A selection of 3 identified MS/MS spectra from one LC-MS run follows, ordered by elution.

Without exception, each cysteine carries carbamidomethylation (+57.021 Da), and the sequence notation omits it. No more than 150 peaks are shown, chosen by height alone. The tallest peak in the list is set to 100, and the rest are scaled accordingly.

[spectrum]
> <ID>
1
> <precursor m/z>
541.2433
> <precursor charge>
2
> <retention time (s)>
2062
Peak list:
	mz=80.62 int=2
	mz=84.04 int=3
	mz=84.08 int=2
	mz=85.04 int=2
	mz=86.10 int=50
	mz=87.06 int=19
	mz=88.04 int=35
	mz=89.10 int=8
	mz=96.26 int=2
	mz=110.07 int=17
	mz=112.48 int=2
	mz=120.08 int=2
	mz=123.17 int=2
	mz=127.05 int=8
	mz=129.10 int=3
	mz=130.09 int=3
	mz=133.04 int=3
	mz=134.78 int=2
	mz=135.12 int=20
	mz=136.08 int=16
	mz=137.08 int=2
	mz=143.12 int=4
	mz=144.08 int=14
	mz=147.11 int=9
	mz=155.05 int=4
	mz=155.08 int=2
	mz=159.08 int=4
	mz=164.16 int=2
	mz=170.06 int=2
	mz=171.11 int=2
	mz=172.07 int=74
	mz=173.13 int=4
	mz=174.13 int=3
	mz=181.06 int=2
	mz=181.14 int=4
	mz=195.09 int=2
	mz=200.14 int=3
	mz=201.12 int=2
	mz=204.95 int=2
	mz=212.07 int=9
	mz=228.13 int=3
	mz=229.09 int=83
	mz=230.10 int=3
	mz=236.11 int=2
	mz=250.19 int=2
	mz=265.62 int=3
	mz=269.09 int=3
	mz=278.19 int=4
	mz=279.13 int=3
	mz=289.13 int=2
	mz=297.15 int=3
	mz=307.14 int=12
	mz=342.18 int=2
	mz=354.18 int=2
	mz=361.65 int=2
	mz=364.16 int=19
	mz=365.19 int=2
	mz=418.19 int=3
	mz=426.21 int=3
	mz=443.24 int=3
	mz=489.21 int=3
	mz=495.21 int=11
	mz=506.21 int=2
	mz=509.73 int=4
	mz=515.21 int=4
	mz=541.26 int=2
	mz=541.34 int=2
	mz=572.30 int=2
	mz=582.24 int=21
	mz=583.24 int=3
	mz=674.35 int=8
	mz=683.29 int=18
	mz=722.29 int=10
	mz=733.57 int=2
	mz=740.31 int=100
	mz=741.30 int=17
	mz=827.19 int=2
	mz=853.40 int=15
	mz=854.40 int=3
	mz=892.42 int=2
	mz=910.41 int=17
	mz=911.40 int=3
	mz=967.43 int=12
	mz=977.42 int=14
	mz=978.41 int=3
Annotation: 84.08 immonium K-NH3; 86.10 immonium L/I; 87.06 a1; 129.10 y1-H2O; 130.09 y1-NH3; 133.04 immonium C(cam); 143.12 internal GL-CO; 144.08 a2; 147.11 y1; 155.05 b2-NH3; 159.08 internal GT; 171.11 internal GL; 172.07 b2; 212.07 b3-NH3; 228.13 internal GGL; 229.09 b3; 230.10 b3 M+1; 289.13 y2-H2O; 307.14 y2; 342.18 b4; 361.65 y7-H2O^2+; 364.16 y3; 418.19 y8-H2O^2+; 495.21 y4; 582.24 y5; 583.24 y5 M+1; 683.29 y6; 722.29 y7-H2O; 740.31 y7; 853.40 y8; 854.40 y8 M+1; 910.41 y9; 967.43 y10
Possible peptides:
  NGGLGTSMGCK 0.99
Bonds covered: 10 of 10
Protein match: UTP--glucose-1-phosphate uridylyltransferase (UGP2, Q16851)

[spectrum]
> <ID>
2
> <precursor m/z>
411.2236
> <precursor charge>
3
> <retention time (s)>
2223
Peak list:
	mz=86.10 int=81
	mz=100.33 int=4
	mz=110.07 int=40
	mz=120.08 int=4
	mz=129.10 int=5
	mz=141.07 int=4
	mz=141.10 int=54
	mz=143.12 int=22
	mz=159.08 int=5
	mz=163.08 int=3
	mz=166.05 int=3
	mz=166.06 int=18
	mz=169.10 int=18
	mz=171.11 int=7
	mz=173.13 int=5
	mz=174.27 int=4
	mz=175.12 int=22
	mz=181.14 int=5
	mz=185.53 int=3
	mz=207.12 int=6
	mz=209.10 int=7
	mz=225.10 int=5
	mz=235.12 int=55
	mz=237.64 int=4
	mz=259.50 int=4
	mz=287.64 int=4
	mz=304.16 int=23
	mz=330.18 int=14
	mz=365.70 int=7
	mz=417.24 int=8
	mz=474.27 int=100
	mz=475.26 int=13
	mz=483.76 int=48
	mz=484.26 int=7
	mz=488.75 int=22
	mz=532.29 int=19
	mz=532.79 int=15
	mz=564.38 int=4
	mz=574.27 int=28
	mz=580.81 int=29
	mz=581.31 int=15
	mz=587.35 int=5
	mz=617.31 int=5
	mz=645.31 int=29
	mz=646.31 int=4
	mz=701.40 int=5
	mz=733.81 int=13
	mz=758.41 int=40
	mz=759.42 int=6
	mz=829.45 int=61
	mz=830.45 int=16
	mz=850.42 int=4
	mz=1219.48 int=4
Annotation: 86.10 immonium L/I; 110.07 immonium H; 141.10 a2; 143.12 internal GI-CO; 169.10 b2; 171.11 internal GI; 175.12 y1; 207.12 internal PH-CO; 209.10 internal HA; 235.12 internal PH; 237.64 y4^2+; 304.16 y2; 417.24 y3; 474.27 y4; 483.76 y10^2+; 484.26 y10^2+ M+1; 532.29 y11^2+; 532.79 y11^2+ M+1; 580.81 y12^2+; 581.31 y12^2+ M+1; 587.35 y5; 617.31 a8; 645.31 b8; 646.31 b8 M+1; 701.40 y7; 758.41 y8; 759.42 y8 M+1; 829.45 y9; 830.45 y9 M+1
Possible peptides:
  APPHAGGGIGLER 0.99
Bonds covered: 11 of 12
Protein match: Aspartate--tRNA ligase, cytoplasmic (DARS1, P14868)

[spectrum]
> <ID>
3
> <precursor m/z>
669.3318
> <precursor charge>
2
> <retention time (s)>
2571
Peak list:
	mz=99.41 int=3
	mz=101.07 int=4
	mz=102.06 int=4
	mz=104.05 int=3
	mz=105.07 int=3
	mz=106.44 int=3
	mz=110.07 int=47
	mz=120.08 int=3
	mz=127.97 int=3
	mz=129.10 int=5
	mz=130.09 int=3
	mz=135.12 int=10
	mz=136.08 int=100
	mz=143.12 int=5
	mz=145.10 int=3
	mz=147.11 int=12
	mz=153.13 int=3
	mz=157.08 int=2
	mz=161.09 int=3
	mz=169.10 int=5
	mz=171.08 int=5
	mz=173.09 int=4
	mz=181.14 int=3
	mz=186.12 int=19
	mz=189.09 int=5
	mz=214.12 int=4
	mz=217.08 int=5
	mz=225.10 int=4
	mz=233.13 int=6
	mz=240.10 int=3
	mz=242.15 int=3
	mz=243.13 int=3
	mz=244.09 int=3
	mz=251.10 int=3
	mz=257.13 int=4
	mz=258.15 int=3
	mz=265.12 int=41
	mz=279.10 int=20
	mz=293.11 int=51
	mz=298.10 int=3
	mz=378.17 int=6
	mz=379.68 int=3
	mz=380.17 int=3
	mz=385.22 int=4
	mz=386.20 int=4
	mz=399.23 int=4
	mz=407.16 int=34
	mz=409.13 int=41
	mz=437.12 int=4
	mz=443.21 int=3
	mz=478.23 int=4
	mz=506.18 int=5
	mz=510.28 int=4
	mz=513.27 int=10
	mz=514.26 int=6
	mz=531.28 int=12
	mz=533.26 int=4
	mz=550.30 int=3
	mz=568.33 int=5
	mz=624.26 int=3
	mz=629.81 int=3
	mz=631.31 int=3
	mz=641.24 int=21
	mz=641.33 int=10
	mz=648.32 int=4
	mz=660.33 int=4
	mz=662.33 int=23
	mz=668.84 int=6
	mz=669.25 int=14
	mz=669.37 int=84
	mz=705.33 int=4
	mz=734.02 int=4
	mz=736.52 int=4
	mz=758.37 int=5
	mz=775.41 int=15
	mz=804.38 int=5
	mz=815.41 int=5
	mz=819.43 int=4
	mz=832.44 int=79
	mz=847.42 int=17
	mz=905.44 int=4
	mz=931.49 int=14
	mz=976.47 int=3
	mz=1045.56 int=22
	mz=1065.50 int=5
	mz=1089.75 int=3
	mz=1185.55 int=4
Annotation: 101.07 immonium Q; 102.06 immonium E; 104.05 immonium M; 129.10 y1-H2O; 130.09 y1-NH3; 136.08 immonium Y; 147.11 y1; 186.12 internal NV-CO; 214.12 internal NV; 244.09 internal EN; 257.13 internal QQ; 258.15 y2-NH3; 265.12 a2; 293.11 b2; 385.22 y3-H2O; 386.20 y3-NH3; 407.16 b3; 513.27 y4-H2O; 514.26 y4-NH3; 531.28 y4; 660.33 precursor-H2O^2+; 662.33 y5; 775.41 y6; 815.41 y7-NH3; 832.44 y7; 931.49 y8; 1045.56 y9
Possible peptides:
  YENVGLMQQQK 0.99
Bonds covered: 7 of 10
Protein match: Tyrosine-protein phosphatase non-receptor type 11 (PTPN11, Q06124)

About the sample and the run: The sample analysed here came from Homo sapiens. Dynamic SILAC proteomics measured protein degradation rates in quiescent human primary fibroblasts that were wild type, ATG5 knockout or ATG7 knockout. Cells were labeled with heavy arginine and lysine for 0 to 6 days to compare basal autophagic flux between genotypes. Sample details: strain: HCA2-hTert; material: primary fibroblasts; genotype: ATG7 knockout; treatment: heavy SILAC labeling (13C6 Arg, 13C6 Lys); time: 6 days of labeling; medium: SILAC MEM with 15% dialyzed FBS; setting: confluent quiescent culture. Which fragmentation method? HCD.